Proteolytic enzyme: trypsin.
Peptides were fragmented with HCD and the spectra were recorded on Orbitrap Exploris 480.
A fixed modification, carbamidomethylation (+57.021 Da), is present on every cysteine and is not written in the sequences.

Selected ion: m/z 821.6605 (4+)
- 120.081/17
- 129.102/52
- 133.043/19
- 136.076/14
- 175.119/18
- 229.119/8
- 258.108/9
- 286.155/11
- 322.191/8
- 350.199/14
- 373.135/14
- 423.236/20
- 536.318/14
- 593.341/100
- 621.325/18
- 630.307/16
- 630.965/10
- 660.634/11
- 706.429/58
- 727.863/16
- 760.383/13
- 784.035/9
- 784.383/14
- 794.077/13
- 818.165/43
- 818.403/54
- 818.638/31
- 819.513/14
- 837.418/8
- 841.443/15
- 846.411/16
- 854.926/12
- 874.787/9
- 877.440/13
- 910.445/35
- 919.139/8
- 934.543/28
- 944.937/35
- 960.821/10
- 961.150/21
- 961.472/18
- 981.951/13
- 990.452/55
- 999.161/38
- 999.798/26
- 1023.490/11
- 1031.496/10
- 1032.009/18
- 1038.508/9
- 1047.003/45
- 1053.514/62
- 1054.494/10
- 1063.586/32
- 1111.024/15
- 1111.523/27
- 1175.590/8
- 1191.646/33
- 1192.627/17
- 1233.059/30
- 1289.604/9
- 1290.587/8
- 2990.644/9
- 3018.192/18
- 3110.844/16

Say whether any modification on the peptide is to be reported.
No, nothing to report.

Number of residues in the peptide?
29 residues in total.

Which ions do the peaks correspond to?
120.081	F immonium
133.043	C(cam) immonium
175.119	y1
229.119	internal DL
258.108	internal QE
322.191	y2
373.135	internal QED
423.236	y3
536.318	y4
593.341	y5
660.634	b18^3+
706.429	y6
760.383	b14^2+
784.035	b21^3+
819.513	y7
841.443	b8
846.411	b16^2+
910.445	b17^2+
934.543	y8
981.951	b18-NH3^2+
990.452	b18^2+
1047.003	b19^2+
1063.586	y9
1111.024	b20^2+
1111.523	b20^2+ M+1
1191.646	y10
1233.059	b22^2+
1289.604	b23^2+

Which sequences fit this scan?
* KTPSQEGLPLEHMAGDQCIQEDLLGLTFR, high, 99%

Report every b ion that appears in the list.
b8, b14, b16, b17, b18, b19, b20, b21, b22 and b23.

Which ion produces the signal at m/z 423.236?
mz=423.236; ion=y3; description=the last 3 residues (TFR), charge 1+

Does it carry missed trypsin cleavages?
1, C-terminal to K1.